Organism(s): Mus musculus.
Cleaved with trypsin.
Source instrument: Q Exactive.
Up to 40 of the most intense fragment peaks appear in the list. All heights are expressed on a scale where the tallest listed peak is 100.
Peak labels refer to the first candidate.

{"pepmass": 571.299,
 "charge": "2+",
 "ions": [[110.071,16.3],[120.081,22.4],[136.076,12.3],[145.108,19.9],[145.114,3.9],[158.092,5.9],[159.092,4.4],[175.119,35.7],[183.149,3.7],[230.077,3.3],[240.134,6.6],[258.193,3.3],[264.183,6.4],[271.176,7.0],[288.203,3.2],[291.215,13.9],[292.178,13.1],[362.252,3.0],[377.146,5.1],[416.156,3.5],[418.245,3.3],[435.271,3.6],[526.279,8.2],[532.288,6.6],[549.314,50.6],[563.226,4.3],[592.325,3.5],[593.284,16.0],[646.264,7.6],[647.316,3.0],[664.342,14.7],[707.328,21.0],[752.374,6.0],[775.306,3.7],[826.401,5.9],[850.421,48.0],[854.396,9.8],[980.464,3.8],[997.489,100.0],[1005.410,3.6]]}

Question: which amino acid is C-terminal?
R (arginine).

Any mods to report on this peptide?
Yes. Modification(s): an iTRAQ 4-plex tag on the N-terminus.

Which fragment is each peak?
175.119 is y1, 288.203 is y2, 435.271 is y3, 549.314 is y4, 664.342 is y5, 850.421 is y6, 292.178 is b1, 593.284 is b3, 707.328 is b4, 854.396 is b5, 158.092 is y1-NH3, 271.176 is y2-NH3, 418.245 is y3-NH3, 532.288 is y4-NH3, 647.316 is y5-NH3, 264.183 is a1, 826.401 is a5, 230.077 is internal DN, 377.146 is internal DNF, 416.156 is internal WDN, 563.226 is internal WDNF, 120.081 is immonium F, 159.092 is immonium W, 145.108 is cleaved tag

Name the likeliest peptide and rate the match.
(+144.10)-FWDNFLR
Assignment confidence: 0.99

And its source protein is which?
NADH dehydrogenase [ubiquinone] 1 beta subcomplex subunit 6 (Ndufb6, Q3UIU2), residues 46 to 52.